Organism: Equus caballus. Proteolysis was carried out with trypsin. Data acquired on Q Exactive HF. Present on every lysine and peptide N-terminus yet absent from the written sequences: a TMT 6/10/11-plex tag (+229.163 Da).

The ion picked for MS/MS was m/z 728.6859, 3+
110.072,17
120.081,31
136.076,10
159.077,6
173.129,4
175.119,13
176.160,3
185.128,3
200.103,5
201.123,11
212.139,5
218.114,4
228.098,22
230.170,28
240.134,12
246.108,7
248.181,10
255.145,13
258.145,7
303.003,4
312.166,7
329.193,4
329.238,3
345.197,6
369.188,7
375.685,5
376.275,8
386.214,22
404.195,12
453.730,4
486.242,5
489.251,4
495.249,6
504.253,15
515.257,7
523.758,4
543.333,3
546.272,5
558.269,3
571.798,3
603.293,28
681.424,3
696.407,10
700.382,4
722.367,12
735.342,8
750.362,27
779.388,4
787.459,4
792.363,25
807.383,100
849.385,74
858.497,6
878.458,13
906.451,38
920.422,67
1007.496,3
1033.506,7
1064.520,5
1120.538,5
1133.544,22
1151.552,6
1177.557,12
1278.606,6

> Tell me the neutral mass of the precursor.
2183.036 Da, where the mass equals 3 times (m/z − 1.00728).

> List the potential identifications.
DGSGGFGVTGSLAGGGYEGGPR (confidence 0.99)

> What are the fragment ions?
imm. F at 120.081, imm. Y at 136.076, internal TG at 159.077, internal VT-CO at 173.129, y1 at 175.119, internal LA at 185.128, internal VT at 201.123, internal TGS-H2O at 228.098, cleaved tag at 230.170, internal GVT-H2O at 240.134, internal TGS at 246.108, y2-NH3 at 255.145, internal GVT at 258.145, y3-NH3 at 312.166, y3 at 329.193, b1 at 345.197, y4-NH3 at 369.188, y4 at 386.214, b3 at 489.251, y5 at 515.257, b4 at 546.272, b5 at 603.293, a6 at 722.367, y7 at 735.342, b6 at 750.362, a7 at 779.388, y8 at 792.363, b7 at 807.383, y9 at 849.385, a8 at 878.458, b8 at 906.451, y10 at 920.422, b9 at 1007.496, y11 at 1033.506, b10 at 1064.520, y12 at 1120.538, b11-H2O at 1133.544, b11 at 1151.552, y13 at 1177.557, y14 at 1278.606